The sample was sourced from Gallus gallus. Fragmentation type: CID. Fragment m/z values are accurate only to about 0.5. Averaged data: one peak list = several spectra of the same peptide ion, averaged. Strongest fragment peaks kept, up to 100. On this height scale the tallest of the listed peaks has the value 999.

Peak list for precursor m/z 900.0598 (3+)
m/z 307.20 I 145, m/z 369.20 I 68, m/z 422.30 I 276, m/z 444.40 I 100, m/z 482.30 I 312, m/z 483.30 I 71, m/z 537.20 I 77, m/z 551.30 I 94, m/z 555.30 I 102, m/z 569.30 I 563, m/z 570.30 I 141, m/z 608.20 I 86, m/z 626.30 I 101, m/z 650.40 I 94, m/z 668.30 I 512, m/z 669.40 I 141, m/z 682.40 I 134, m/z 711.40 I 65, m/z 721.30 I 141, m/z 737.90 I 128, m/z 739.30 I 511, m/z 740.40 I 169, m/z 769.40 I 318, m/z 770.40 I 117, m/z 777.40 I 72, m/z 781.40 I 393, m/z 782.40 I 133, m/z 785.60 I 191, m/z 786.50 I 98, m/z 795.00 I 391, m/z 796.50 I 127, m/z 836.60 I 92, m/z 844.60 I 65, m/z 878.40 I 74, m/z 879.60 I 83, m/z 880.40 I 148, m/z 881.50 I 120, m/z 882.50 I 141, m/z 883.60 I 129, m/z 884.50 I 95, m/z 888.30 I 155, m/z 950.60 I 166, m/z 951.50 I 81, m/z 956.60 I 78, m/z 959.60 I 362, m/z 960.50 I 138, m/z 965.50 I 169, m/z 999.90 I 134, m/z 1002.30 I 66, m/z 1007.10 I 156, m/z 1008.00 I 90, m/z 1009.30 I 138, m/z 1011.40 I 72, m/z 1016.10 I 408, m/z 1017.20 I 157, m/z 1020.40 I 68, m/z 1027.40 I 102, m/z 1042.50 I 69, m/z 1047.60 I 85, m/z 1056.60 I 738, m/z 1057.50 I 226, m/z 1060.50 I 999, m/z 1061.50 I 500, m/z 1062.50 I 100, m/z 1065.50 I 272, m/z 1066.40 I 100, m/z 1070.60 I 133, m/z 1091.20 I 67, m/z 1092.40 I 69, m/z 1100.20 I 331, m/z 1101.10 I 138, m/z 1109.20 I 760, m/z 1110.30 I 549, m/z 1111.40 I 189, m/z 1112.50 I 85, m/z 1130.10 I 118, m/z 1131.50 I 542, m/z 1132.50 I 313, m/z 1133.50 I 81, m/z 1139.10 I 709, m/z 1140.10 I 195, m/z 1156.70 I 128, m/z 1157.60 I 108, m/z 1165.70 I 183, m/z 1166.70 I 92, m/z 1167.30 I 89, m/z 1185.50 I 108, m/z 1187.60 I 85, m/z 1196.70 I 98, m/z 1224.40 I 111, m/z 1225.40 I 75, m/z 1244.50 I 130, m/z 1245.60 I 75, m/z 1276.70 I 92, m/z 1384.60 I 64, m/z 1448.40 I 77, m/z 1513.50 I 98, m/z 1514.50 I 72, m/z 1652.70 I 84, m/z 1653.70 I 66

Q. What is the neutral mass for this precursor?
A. The value is 2697.158 Da, the product of (m/z − 1.00728) and 3.

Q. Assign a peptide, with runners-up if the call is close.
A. GPDVIWLDDVNC[+57.0215]EGTEESIFDC[+57.0215]K
Chance of being right: 99%
Next best: none in contention

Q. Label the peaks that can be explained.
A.
307.20 y2 +C[+57.0215]K
422.30 y3 +D
569.30 y4 +F
682.40 y5 +I
769.40 y6 +S
1027.40 y8 +EE
1185.50 y10 +GT
737.90 y12²⁺ +C[+57.0215]E
795.00 y13²⁺ +N
844.60 y14²⁺ +V
959.60 y16²⁺ +DD
1016.10 y17²⁺ +L
1109.20 y18²⁺ +W
1165.70 y19²⁺ +I
369.20 b4
482.30 b5 +I
668.30 b6 +W
781.40 b7 +L
1011.40 b9 +DD
1384.60 b12 +VNC[+57.0215]
1513.50 b13 +E
836.60 b15²⁺ +GT
965.50 b17²⁺ +EE
1065.50 b19²⁺ +SI
1139.10 b20²⁺ +F
1196.70 b21²⁺ +D
1276.70 b22²⁺ +C[+57.0215]
551.30 y4-H2O
880.40 y7-H2O
1007.10 y17-H2O²⁺
1156.70 y19-H2O²⁺
650.40 b6-H2O
878.40 b8-H2O
956.60 b17-H2O²⁺
1056.60 b19-H2O²⁺
1130.10 b20-H2O²⁺
1187.60 b21-H2O²⁺
483.30 b5 isotope
570.30 y4 isotope
669.40 b6 isotope
770.40 y6 isotope
782.40 b7 isotope
1514.50 b13 isotope

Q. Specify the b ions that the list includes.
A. b4, b5, b6, b7, b9, b12, b13, b15, b17, b19, b20, b21 and b22.

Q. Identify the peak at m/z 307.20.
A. The signal at m/z 307.20 is annotated y2: the last 2 residues (CK), charge 1+.